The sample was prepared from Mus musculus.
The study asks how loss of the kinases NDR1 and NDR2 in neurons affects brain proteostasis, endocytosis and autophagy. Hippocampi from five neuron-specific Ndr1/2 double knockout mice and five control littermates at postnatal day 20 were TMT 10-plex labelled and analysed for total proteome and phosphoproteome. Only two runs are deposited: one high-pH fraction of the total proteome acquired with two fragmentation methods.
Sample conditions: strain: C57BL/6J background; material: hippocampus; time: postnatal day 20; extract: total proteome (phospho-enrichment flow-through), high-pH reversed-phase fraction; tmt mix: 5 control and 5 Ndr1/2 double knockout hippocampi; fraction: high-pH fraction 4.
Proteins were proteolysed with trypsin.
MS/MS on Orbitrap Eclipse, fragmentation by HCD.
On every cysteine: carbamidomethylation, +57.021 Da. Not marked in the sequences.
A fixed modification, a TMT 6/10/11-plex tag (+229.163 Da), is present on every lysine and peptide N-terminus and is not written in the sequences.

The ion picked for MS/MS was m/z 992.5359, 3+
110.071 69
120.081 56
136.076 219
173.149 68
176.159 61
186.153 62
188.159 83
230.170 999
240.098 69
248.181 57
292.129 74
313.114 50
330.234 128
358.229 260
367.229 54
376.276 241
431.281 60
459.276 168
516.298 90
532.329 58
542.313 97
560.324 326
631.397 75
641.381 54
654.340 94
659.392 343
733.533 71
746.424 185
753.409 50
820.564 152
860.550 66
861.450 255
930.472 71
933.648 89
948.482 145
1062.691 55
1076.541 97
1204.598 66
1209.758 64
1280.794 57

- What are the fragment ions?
  376.276 -> y1 +K; 733.533 -> y2 +K; 820.564 -> y3 +S; 933.648 -> y4 +I; 1062.691 -> y5 +E; 1209.758 -> y6 +F; 1280.794 -> y7 +A; 358.229 -> b1 +Q; 459.276 -> b2 +T; 560.324 -> b3 +T; 659.392 -> b4 +V; 746.424 -> b5 +S; 861.450 -> b6 +N[+0.9840]; 948.482 -> b7 +S; 1076.541 -> b8 +Q; 1204.598 -> b9 +Q; 542.313 -> b3-H2O; 641.381 -> b4-H2O; 930.472 -> b7-H2O; 330.234 -> a1; 431.281 -> a2; 532.329 -> a3; 631.397 -> a4; 292.129 -> internal YQ; 120.081 -> Imm-F; 136.076 -> Imm-Y; 230.170 -> tag ion

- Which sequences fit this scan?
  QTTVSN[+0.9840]SQQAYQEAFEISKK [confident]